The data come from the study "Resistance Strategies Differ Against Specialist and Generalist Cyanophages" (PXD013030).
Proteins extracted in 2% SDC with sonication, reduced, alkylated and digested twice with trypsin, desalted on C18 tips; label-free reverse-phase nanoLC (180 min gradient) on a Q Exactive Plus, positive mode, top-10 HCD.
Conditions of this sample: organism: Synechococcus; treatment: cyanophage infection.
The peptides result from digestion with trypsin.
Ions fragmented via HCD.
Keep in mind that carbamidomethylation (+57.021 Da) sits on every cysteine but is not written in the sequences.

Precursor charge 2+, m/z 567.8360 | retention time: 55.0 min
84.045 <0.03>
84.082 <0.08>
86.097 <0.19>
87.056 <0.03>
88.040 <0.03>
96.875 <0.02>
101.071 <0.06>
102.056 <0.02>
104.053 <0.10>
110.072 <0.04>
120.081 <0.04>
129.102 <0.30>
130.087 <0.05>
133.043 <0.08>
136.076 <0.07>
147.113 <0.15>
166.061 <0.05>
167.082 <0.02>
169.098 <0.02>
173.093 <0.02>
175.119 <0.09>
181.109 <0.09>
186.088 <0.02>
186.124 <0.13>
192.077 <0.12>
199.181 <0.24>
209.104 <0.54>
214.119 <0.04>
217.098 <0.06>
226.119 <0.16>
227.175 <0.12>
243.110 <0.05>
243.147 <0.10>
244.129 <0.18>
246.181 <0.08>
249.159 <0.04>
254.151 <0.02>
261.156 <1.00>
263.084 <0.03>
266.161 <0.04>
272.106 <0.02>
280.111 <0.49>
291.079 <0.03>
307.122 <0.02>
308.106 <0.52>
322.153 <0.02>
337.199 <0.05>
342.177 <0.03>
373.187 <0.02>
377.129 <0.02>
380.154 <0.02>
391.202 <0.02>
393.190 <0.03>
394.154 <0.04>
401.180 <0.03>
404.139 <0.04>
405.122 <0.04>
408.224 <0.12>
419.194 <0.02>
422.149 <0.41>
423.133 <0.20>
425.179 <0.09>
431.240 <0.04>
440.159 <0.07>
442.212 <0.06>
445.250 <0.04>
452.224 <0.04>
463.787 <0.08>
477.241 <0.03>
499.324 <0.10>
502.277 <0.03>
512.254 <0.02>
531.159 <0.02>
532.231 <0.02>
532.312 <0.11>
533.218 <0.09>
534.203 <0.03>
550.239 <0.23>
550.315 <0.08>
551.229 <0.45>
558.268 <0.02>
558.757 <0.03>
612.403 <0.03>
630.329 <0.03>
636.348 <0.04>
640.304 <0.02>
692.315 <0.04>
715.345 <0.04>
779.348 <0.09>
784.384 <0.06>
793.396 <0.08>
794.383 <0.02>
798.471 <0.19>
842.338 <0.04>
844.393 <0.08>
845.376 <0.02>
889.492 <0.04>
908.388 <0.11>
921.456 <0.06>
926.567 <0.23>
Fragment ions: 147.113 = y1 +K; 246.181 = y2 +V; 499.324 = y5 +PGV; 612.403 = y6 +L; 798.471 = y8 +GE; 926.567 = y9 +K; 463.787 = y9^2+; 532.312 = y10^2+ +H; 209.104 = b2 +AH; 337.199 = b3 +K; 636.348 = b6 +GEL; 889.492 = b9 +PGV; 445.250 = b9^2+; 129.102 = y1-H2O; 130.087 = y1-NH3; 181.109 = a2; 254.151 = internal PGV; 452.224 = internal HKGE; 84.045 = imm. E-H2O; 86.097 = imm. L/I; 102.056 = imm. E; 110.072 = imm. H
ID: AHKGELPGVVK - 99%
Modified residues: none
Molecular formula: C51H87N15O14
Theoretical neutral mass: 1133.6557 Da
Mass error: +1.5 ppm
Share of listed intensity explained: 26%
Cleavages seen: 7 of 10
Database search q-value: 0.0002
Order not fixed by the main ion series: G4-E5, P7-V9
Probable second peptide in the scan: LLESGNQAM[Oxidation]R, 2+, precursor 567.78. Ions: 175.119 = y1; 227.175 = b2; 322.153 = y2; 393.190 = y3; 692.315 = y6; 779.348 = y7; 908.388 = y8